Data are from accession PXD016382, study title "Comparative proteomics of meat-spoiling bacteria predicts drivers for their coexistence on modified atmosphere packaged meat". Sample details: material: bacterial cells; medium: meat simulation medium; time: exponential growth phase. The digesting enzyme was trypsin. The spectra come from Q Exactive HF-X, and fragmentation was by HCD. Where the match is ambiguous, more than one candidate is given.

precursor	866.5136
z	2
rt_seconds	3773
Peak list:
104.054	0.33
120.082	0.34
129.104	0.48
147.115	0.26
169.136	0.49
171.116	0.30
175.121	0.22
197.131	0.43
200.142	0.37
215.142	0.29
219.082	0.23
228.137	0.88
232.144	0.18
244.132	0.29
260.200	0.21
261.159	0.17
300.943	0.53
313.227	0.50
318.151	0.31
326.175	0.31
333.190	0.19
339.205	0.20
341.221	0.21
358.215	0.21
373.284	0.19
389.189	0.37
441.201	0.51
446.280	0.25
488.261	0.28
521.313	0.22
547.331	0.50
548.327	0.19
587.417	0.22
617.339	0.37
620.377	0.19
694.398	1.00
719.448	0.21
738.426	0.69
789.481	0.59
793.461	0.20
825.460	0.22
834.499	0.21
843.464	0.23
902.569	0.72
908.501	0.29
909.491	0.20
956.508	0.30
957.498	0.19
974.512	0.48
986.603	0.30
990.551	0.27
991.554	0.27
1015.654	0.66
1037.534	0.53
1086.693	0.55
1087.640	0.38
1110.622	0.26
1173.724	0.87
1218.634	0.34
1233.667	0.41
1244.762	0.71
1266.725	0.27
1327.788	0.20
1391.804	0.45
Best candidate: VAGLM[+15.9949]ASAIISDTLLLK [0.99]
PTMs: oxidation on M5
Precursor error: +15.8 ppm
Intensity explained: 41%
Bond coverage: 13 of 16
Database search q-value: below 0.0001
Protein match: inorganic diphosphatase (C122C_0319, A0A9Q3XUY3)
Position in protein: 135-151
Protein's organism: Leuconostoc gasicomitatum
Matched peaks: 147.115 is y1 | 260.200 is y2 | 373.284 is y3 | 587.417 is y5 | 789.481 is y7 | 902.569 is y8 | 1015.654 is y9 | 1086.693 is y10 | 1173.724 is y11 | 1244.762 is y12 | 1391.804 is y13 | 171.116 is b2 | 228.137 is b3 | 341.221 is b4 | 488.261 is b5 | 129.104 is y1-H2O | 200.142 is a3 | 313.227 is a4 | 318.151 is internal-GLM[+15.9949] | 389.189 is internal-AGLM[+15.9949] | 104.054 is imm(M)